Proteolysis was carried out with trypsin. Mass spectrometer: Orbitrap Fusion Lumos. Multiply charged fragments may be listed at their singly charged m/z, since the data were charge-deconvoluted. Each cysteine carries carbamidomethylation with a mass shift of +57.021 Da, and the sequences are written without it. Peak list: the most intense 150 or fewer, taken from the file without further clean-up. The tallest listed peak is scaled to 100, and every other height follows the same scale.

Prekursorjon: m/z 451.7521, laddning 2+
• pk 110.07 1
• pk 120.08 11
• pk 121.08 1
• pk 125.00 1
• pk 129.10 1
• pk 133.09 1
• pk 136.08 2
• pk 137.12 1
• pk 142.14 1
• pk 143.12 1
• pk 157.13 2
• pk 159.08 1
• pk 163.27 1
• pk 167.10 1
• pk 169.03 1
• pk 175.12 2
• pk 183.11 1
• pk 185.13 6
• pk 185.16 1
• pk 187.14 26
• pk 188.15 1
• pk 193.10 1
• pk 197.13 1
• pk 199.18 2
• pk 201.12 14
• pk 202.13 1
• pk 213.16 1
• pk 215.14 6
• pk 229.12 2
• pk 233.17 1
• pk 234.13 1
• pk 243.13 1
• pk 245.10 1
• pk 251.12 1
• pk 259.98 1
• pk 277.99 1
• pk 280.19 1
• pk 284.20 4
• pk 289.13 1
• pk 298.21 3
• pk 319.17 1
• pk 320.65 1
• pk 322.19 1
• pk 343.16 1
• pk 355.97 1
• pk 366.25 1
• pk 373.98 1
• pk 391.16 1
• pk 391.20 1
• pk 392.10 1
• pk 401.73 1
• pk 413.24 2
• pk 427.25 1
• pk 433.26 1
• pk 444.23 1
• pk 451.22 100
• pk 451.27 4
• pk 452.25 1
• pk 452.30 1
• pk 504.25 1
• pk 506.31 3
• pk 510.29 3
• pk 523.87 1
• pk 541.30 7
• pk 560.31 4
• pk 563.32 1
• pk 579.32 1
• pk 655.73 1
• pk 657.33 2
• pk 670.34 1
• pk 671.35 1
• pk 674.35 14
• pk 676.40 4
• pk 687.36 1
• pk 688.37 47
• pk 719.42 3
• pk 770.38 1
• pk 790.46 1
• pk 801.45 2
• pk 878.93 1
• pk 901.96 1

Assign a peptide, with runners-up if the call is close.
TLFNELR[Label:13C(6)15N(4)]
Match confidence: very strong, 99%

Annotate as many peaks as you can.
185.13 -> y1; 298.21 -> y2; 427.25 -> y3; 541.30 -> y4; 688.37 -> y5; 801.45 -> y6; 215.14 -> b2; 197.13 -> b2-H2O; 187.14 -> a2; 243.13 -> int(EL); 391.16 -> int(FNE); 504.25 -> int(LFNE); 120.08 -> Imm-F; 121.08 -> Imm-F iso1; 188.15 -> a2 iso1

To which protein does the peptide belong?
Transmembrane protein 33 (TMEM33, P57088), residues 206 to 212.

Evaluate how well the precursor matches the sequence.
By calculation the m/z is 451.7521, which means an error of 0.0 ppm.

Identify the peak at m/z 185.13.
m/z 185.13 is due to y1, that is, the last residue (R), charge 1+.